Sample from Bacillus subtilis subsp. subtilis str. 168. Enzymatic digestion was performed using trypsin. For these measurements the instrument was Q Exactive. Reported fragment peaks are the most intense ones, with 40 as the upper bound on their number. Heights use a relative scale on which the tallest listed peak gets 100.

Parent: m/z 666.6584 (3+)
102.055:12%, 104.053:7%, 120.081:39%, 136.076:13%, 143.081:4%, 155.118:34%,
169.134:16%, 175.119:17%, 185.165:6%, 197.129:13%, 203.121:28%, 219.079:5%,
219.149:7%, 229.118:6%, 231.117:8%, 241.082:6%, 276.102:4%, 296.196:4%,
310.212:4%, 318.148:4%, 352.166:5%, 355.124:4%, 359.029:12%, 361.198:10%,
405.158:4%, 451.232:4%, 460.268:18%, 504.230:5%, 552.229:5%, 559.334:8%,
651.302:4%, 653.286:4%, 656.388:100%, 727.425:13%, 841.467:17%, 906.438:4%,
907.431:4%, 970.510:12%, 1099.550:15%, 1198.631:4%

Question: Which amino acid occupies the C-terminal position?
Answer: It is arginine (R).

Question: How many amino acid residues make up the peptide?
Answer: Its length is 17 residues.

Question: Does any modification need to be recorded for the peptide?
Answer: No, none.

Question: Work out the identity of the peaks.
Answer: 175.119 = y1+ +R; 361.198 = y2+ +W; 460.268 = y3+ +V; 559.334 = y4+ +V; 656.388 = y5+ +P; 727.425 = y6+ +A; 841.467 = y7+ +N; 970.510 = y8+ +E; 1099.550 = y9+ +E; 1198.631 = y10+ +V; 231.117 = b2+ +VM; 318.148 = b3+ +S; 653.286 = b6+ +MGF; 203.121 = a2+; 169.134 = internal PV-CO; 197.129 = internal PV; 219.079 = internal MS; 229.118 = internal VE; 276.102 = internal SMG; 296.196 = internal PVV; 352.166 = internal GFF; 451.232 = internal GFFV; 102.055 = immonium E; 104.053 = immonium M; 120.081 = immonium F

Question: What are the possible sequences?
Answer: VMSMGFFVEENAPVVWR - high, 99%

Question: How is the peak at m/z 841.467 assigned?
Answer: Ion: y7+. m/z: 841.467. Corresponds to the last 7 residues (NAPVVWR), charge 1+.

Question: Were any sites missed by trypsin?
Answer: The peptide contains none.

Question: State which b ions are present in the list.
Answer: b2, b3 and b6.